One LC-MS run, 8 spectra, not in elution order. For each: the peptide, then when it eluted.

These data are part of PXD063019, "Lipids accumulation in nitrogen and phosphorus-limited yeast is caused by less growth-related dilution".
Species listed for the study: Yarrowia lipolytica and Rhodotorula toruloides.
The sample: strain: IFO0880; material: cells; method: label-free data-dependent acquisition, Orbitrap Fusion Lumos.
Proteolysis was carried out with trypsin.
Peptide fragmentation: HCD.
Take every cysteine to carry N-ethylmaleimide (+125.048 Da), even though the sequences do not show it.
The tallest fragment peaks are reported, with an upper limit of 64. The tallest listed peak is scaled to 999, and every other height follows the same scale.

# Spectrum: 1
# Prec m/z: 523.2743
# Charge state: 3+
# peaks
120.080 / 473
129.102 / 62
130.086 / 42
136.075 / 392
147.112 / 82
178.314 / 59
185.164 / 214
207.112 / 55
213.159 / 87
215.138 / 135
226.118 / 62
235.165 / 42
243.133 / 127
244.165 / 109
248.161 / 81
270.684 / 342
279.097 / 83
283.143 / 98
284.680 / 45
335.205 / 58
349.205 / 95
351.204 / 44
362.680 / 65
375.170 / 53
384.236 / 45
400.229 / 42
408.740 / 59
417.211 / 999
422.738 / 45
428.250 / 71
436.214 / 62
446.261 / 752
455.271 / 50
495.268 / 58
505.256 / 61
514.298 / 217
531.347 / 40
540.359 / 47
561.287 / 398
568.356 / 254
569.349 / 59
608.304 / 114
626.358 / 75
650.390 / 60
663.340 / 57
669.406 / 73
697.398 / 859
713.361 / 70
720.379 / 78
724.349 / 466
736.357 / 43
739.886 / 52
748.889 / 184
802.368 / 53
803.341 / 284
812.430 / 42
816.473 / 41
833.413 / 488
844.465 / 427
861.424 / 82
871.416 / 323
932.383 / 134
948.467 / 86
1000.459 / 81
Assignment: AGVRALEFYDPTTK - 99%
Identified fragments:
m/z 120.080: imm F
m/z 129.102: y(1)-H2O
m/z 130.086: y(1)-NH3
m/z 136.075: imm Y
m/z 147.112: y(1)
m/z 215.138: internal-LE-CO
m/z 243.133: internal-LE
m/z 248.161: y(2)
m/z 279.097: internal-YD
m/z 284.680: b(6) 2+
m/z 349.205: y(3)
m/z 362.680: y(6) 2+
m/z 384.236: b(4)
m/z 422.738: b(8) 2+
m/z 428.250: y(4)-H2O
m/z 436.214: y(7) 2+
m/z 446.261: y(4)
m/z 455.271: b(5)
m/z 495.268: b(9)-H2O 2+
m/z 540.359: a(6)
m/z 561.287: y(5)
m/z 568.356: b(6)
m/z 669.406: a(7)
m/z 697.398: b(7)
m/z 720.379: y(12) 2+
m/z 724.349: y(6)
m/z 739.886: y(13)-H2O 2+
m/z 748.889: y(13) 2+
m/z 816.473: a(8)
m/z 844.465: b(8)
m/z 871.416: y(7)
m/z 1000.459: y(8)
tR = 53.8 min

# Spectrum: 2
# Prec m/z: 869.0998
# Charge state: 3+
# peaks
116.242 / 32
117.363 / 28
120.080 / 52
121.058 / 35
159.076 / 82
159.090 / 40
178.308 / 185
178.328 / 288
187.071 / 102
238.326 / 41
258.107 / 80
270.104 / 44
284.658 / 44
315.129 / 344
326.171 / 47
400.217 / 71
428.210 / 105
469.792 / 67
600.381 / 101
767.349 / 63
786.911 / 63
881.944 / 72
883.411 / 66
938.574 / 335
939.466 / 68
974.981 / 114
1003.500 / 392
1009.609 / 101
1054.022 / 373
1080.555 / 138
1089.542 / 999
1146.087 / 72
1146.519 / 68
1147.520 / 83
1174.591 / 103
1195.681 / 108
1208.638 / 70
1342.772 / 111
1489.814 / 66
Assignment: DAAGIATGADDSAFFDAAPQISPLRK - 99%
Identified fragments:
m/z 120.080: imm F
m/z 159.076: a(2)
m/z 187.071: b(2)
m/z 258.107: b(3)
m/z 315.129: b(4)
m/z 400.217: a(5)
m/z 428.210: b(5)
m/z 469.792: y(8) 2+
m/z 600.381: y(5)
m/z 938.574: y(8)
m/z 939.466: y(17) 2+
m/z 974.981: y(18) 2+
m/z 1003.500: y(19) 2+
m/z 1009.609: y(9)
m/z 1054.022: y(20) 2+
m/z 1089.542: y(21) 2+
m/z 1146.087: y(22) 2+
m/z 1174.591: y(23) 2+
m/z 1195.681: y(11)
m/z 1489.814: y(13)
tR = 76.8 min

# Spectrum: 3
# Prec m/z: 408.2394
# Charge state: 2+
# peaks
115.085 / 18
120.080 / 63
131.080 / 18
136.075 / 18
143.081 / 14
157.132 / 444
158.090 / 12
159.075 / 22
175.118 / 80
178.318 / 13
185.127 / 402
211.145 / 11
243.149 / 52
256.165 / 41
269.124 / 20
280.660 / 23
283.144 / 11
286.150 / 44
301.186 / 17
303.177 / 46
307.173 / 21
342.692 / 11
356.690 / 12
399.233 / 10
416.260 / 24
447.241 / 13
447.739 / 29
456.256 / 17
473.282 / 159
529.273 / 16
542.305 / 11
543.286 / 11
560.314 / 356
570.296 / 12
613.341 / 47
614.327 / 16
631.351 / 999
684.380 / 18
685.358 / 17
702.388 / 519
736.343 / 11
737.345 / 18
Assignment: LAASGIQR - 99%
Identified fragments:
m/z 115.085: internal-AA-CO
m/z 131.080: internal-AS-CO
m/z 143.081: internal-AA
m/z 157.132: a(2)
m/z 158.090: y(1)-NH3
m/z 159.075: internal-AS
m/z 175.118: y(1)
m/z 185.127: b(2)
m/z 256.165: b(3)
m/z 280.660: y(5) 2+
m/z 286.150: y(2)-NH3
m/z 303.177: y(2)
m/z 307.173: y(6)-H2O 2+
m/z 342.692: y(7)-H2O 2+
m/z 399.233: precursor-H2O 2+
m/z 416.260: y(3)
m/z 456.256: y(4)-NH3
m/z 473.282: y(4)
m/z 542.305: y(5)-H2O
m/z 543.286: y(5)-NH3
m/z 560.314: y(5)
m/z 613.341: y(6)-H2O
m/z 614.327: y(6)-NH3
m/z 631.351: y(6)
m/z 684.380: y(7)-H2O
m/z 685.358: y(7)-NH3
m/z 702.388: y(7)
tR = 22.1 min

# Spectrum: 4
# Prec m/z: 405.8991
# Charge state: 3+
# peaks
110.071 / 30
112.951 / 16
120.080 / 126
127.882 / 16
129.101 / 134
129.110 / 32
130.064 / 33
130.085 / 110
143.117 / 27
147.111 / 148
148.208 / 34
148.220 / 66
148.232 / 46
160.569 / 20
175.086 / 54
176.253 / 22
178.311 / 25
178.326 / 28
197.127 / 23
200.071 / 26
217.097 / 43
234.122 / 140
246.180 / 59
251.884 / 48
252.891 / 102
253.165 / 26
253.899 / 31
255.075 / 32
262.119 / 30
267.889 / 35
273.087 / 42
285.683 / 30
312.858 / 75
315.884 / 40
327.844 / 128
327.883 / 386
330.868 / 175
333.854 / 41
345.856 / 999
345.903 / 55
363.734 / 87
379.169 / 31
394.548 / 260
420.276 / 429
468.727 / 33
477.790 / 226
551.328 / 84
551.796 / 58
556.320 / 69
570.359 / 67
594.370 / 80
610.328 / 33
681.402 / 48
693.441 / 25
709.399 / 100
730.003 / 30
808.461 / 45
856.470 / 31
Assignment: NFDLRPGAVVK - 99%
Identified fragments:
m/z 120.080: imm F
m/z 129.101: y(1)-H2O
m/z 130.085: y(1)-NH3
m/z 147.111: y(1)
m/z 234.122: a(2)
m/z 246.180: y(2)
m/z 262.119: b(2)
m/z 285.683: y(6) 2+
m/z 363.734: y(7) 2+
m/z 420.276: y(8) 2+
m/z 477.790: y(9) 2+
m/z 551.328: y(10) 2+
m/z 570.359: y(6)
tR = 49.0 min

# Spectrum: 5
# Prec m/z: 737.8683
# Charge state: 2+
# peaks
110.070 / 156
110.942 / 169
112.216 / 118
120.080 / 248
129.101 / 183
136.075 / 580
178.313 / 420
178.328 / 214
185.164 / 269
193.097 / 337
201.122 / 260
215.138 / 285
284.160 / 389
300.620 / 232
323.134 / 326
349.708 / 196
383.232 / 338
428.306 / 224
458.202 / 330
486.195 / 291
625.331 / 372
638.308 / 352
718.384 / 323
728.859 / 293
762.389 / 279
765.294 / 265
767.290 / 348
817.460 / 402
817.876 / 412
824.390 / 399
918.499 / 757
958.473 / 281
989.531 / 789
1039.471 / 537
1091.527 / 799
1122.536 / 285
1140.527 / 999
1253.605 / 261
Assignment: (pyro)-QNPYATVTYGLHK - 99%
Identified fragments:
m/z 110.070: imm H
m/z 129.101: y(1)-H2O
m/z 136.075: imm Y
m/z 323.134: b(3)
m/z 458.202: a(4)
m/z 486.195: b(4)
m/z 625.331: y(11) 2+
m/z 718.384: y(6)
m/z 728.859: precursor-H2O 2+
m/z 817.460: y(7)
m/z 918.499: y(8)
m/z 989.531: y(9)
tR = 55.8 min

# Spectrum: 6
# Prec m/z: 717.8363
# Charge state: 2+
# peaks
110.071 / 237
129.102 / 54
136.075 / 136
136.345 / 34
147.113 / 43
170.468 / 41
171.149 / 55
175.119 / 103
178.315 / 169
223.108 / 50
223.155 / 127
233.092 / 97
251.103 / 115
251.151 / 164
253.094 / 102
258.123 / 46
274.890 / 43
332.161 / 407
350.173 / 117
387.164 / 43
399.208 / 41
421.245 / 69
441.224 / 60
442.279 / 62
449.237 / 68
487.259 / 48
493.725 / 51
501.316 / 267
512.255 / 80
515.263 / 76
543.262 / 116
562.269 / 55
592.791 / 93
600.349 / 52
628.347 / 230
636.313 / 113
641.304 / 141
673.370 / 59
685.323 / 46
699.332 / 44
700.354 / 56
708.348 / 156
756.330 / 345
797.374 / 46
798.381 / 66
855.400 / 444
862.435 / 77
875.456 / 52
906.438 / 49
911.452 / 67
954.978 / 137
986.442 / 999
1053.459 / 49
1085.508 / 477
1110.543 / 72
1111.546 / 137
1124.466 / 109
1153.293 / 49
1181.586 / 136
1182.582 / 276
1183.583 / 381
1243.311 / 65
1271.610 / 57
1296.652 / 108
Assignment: YSVVMVDEAHER - 99%
Identified fragments:
m/z 110.071: imm H
m/z 136.075: imm Y
m/z 175.119: y(1)
m/z 223.108: a(2)
m/z 233.092: b(2)-H2O
m/z 251.103: b(2)
m/z 332.161: b(3)-H2O
m/z 350.173: b(3)
m/z 421.245: a(4)
m/z 441.224: y(3)
m/z 449.237: b(4)
m/z 493.725: y(8) 2+
m/z 512.255: y(4)
m/z 543.262: y(9) 2+
m/z 562.269: b(5)-H2O
m/z 592.791: y(10) 2+
m/z 636.313: y(11) 2+
m/z 641.304: y(5)
m/z 756.330: y(6)
m/z 855.400: y(7)
m/z 986.442: y(8)
m/z 1085.508: y(9)
m/z 1271.610: y(11)
tR = 39.1 min

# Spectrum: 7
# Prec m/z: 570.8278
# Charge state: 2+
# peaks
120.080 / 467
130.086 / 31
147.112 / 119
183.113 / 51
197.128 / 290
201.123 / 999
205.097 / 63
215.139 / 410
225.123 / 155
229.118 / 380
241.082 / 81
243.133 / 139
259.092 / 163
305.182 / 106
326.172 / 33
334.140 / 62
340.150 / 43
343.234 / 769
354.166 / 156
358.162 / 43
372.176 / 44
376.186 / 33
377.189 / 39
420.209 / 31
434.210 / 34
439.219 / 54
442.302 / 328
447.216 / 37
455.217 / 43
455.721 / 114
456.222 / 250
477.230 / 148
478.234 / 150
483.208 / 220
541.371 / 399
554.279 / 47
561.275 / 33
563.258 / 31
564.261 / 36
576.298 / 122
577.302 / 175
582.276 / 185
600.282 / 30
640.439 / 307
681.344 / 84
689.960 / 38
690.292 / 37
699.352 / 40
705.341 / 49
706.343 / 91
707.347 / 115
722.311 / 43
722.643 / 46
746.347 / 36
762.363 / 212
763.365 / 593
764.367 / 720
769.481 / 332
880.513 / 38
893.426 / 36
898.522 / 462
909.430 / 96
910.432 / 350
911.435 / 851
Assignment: ELEEVVVPVK - 99%
Identified fragments:
m/z 130.086: y(1)-NH3
m/z 147.112: y(1)
m/z 215.139: a(2)
m/z 225.123: b(2)-H2O
m/z 243.133: b(2)
m/z 340.150: internal-EEV-H2O
m/z 343.234: y(3)
m/z 354.166: b(3)-H2O
m/z 358.162: internal-EEV
m/z 372.176: b(3)
m/z 442.302: y(4)
m/z 483.208: b(4)-H2O
m/z 541.371: y(5)
m/z 582.276: b(5)-H2O
m/z 600.282: b(5)
m/z 640.439: y(6)
m/z 681.344: b(6)-H2O
m/z 699.352: b(6)
m/z 769.481: y(7)
m/z 880.513: y(8)-H2O
m/z 898.522: y(8)
Looks chimeric with: DLFGEVGDGTK, charge 2, m/z 569.27; its peaks: b(2) 229.118, y(3) 305.182, b(3) 376.186, y(4) 420.209, y(5) 477.230, y(6) 576.298, y(7) 705.341, y(8) 762.363, y(9) 909.430
tR = 55.5 min

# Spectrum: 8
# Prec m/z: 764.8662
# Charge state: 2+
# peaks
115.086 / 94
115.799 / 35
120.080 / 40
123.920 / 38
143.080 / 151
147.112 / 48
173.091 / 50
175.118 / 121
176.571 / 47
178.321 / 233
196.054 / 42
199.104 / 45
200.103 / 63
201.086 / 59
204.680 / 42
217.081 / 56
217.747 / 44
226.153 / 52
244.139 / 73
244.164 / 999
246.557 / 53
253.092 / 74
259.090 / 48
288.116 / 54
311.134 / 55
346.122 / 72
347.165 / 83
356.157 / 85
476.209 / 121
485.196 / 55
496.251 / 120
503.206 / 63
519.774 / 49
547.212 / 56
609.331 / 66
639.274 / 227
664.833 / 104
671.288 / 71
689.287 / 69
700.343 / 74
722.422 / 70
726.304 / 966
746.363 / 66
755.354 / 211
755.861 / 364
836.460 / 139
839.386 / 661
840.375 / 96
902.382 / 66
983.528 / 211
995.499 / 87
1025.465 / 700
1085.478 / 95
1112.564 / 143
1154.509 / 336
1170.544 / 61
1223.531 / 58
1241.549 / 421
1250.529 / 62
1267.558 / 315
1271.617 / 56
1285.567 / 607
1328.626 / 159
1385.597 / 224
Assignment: EASEEFNLLHDPK - 99%
Identified fragments:
m/z 120.080: imm F
m/z 147.112: y(1)
m/z 173.091: a(2)
m/z 201.086: b(2)
m/z 226.153: y(2)-H2O
m/z 244.164: y(2)
m/z 288.116: b(3)
m/z 346.122: internal-SEE
m/z 496.251: y(4)
m/z 609.331: y(5)
m/z 664.833: y(11) 2+
m/z 700.343: y(12) 2+
m/z 722.422: y(6)
m/z 755.861: precursor-H2O 2+
m/z 836.460: y(7)
m/z 902.382: b(8)-H2O
m/z 983.528: y(8)
m/z 1112.564: y(9)
m/z 1170.544: b(10)
m/z 1267.558: b(11)-H2O
m/z 1285.567: b(11)
m/z 1328.626: y(11)
tR = 50.4 min